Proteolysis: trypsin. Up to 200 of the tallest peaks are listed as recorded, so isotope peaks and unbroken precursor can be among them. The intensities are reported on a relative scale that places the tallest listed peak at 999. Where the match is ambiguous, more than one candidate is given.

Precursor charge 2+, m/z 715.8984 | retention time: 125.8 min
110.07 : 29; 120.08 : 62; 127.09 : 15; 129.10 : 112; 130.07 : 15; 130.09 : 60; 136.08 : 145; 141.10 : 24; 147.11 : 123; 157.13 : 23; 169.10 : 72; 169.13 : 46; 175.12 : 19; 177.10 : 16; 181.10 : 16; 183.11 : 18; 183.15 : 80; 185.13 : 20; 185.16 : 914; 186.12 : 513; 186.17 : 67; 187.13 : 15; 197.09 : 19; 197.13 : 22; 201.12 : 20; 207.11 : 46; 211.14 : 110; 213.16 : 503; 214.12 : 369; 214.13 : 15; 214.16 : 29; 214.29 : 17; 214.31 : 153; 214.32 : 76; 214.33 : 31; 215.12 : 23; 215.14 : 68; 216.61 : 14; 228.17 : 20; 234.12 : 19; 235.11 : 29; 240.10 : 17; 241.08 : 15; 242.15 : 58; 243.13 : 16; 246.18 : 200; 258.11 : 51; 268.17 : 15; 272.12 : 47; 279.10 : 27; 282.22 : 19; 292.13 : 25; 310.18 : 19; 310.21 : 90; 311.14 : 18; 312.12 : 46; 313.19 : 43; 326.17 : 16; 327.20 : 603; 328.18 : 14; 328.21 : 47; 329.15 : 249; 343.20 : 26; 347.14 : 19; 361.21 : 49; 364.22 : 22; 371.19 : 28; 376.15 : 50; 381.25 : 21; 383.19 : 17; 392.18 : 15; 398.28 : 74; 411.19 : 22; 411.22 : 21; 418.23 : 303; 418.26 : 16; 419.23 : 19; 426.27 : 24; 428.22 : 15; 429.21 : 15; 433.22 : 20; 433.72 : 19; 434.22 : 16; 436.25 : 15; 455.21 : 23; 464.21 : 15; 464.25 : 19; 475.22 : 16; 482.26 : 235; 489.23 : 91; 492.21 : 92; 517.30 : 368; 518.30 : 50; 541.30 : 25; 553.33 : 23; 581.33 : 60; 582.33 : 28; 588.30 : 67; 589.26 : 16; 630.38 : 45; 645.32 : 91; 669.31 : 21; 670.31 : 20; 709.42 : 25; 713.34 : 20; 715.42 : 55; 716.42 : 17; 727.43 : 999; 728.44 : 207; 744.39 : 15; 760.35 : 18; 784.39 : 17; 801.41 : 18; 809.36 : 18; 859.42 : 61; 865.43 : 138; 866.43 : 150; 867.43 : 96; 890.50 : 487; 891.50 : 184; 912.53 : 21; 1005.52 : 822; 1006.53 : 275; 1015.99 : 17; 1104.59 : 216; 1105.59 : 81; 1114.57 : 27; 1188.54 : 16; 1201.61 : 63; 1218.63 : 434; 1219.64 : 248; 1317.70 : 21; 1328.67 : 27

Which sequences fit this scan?
LVNVDYPIVGDVK
ID confidence: very high, 99%
Could also be: none close

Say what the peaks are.
y1	147.11
y2	246.18
y3	361.21
y4	418.23
y5	517.30
y6	630.38
y7	727.43
y7 2+	364.22
y8	890.50
y9	1005.52
y10	1104.59
y11	1218.63
y12	1317.70
b2	213.16
b3	327.20
b4	426.27
b5	541.30
b7	801.41
y1-H2O	129.10
y1-NH3	130.09
y2-H2O	228.17
y3-H2O	343.20
y7-H2O	709.42
y11-NH3	1201.61
b3-NH3	310.18
b7-NH3	784.39
a2	185.16
a4	398.28
int(PI-CO)	183.15
int(VN-CO)	186.12
int(PI)	211.14
int(VN)	214.12
int(VGD)	272.12
int(DY)	279.10
int(PIV)	310.21
int(VNV)	313.19
int(NVD)	329.15
int(VGDV)	371.19
int(DYP)	376.15
int(VNVD)	428.22
int(VDYP)	475.22
int(PIVGD)	482.26
int(DYPI)	489.23
int(NVDY)	492.21
int(PIVGDV)	581.33
immonium Y	136.08
a2 iso1	186.17
int(VN-CO) iso1	187.13
b2 iso1	214.16
b3 iso1	328.21
y4 iso1	419.23
y5 iso1	518.30
int(PIVGDV) iso1	582.33
y7 iso1	728.44
y8 iso1	891.50
y9 iso1	1006.53
y10 iso1	1105.59
y11 iso1	1219.64

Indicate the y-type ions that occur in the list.
y1, y2, y3, y4, y5, y6, y7, y8, y9, y10, y11 and y12.